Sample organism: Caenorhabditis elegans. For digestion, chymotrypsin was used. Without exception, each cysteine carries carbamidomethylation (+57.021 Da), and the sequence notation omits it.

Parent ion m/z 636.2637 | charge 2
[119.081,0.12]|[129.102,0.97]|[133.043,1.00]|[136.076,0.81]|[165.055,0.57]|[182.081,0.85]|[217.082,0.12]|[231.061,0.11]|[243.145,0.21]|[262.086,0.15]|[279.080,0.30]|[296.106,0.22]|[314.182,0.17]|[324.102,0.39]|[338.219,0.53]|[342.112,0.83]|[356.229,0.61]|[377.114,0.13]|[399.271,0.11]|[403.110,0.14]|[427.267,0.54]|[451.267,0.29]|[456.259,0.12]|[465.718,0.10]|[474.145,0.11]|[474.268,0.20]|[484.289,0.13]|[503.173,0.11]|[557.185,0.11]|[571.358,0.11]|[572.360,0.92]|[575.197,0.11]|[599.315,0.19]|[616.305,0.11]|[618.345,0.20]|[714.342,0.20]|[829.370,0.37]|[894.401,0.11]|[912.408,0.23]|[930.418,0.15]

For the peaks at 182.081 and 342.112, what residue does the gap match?
A difference of 160.031 is observed; it matches cysteine (C) with carbamidomethylation, residue mass 160.031.

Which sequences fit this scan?
GGKLAGDDDTCY
Certainty: confident, 99%

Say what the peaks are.
- y1, 182.081
- y2, 342.112
- b3, 243.145
- b4, 356.229
- b5, 427.267
- b6, 484.289
- b7, 599.315
- b8, 714.342
- b9, 829.370
- b10, 930.418
- y2-H2O, 324.102
- b4-H2O, 338.219
- b10-H2O, 912.408
- a5, 399.271
- internal DT, 217.082
- internal DD, 231.061
- internal TC, 262.086
- internal DTC, 377.114
- internal GDDD, 403.110
- Imm-C(cam), 133.043
- Imm-Y, 136.076

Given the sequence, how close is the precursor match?
The expected m/z is 636.2641, making the error -0.6 ppm.

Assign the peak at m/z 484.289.
Identity of m/z 484.289: b6 - the first 6 residues (GGKLAG), charge 1+.

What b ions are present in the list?
b3, b4, b5, b6, b7, b8, b9 and b10.

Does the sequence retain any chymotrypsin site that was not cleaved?
1, on the C-terminal side of L4.